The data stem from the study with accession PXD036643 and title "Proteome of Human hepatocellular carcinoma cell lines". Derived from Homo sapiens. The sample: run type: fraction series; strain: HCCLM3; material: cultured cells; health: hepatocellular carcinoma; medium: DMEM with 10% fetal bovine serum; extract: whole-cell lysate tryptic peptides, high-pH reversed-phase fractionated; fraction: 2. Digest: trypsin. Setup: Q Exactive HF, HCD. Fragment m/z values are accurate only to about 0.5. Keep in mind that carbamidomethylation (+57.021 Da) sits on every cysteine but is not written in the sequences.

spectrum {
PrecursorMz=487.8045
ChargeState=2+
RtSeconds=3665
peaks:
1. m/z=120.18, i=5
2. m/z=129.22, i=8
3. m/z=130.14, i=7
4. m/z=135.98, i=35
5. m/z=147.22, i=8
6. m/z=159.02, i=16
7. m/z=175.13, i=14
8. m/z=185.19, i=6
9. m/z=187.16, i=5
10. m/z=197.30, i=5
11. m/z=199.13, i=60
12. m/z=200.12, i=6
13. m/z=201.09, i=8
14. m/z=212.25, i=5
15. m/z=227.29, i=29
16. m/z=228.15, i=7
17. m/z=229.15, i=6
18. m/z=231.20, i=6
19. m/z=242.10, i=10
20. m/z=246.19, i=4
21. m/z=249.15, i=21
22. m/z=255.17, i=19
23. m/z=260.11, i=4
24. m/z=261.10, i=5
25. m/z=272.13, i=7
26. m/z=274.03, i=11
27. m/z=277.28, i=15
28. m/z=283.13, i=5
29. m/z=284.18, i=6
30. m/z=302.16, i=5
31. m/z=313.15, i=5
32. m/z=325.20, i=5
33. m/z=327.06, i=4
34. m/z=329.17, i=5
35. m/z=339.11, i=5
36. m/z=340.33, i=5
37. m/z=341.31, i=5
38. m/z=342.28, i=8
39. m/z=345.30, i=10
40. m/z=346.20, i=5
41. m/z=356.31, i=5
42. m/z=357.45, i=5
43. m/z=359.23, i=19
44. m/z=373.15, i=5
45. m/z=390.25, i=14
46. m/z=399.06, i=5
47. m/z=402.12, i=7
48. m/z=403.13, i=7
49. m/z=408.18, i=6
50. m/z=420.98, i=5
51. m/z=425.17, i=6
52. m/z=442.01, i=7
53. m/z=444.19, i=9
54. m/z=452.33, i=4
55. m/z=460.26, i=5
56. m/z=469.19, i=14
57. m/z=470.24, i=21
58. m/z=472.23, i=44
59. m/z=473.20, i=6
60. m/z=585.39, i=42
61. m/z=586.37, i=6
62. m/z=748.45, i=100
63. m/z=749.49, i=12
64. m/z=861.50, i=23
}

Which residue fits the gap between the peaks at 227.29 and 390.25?
gap=162.96; residue=tyrosine (Y); residue mass=163.06

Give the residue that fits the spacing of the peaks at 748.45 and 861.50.
The residue matching the gap of 113.05 is leucine or isoleucine (L/I), residue mass 113.08.

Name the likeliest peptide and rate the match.
1. LLYLLSPR - confident, 99%

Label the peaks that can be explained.
175.13 y_1, 272.13 y_2, 359.23 y_3, 472.23 y_4, 585.39 y_5, 748.45 y_6, 861.50 y_7, 227.29 b_2, 390.25 b_3, 255.17 y_2-17, 342.28 y_3-17, 199.13 a_2, 135.98 Y immonium, 473.20 y_4 isotope, 586.37 y_5 isotope, 749.49 y_6 isotope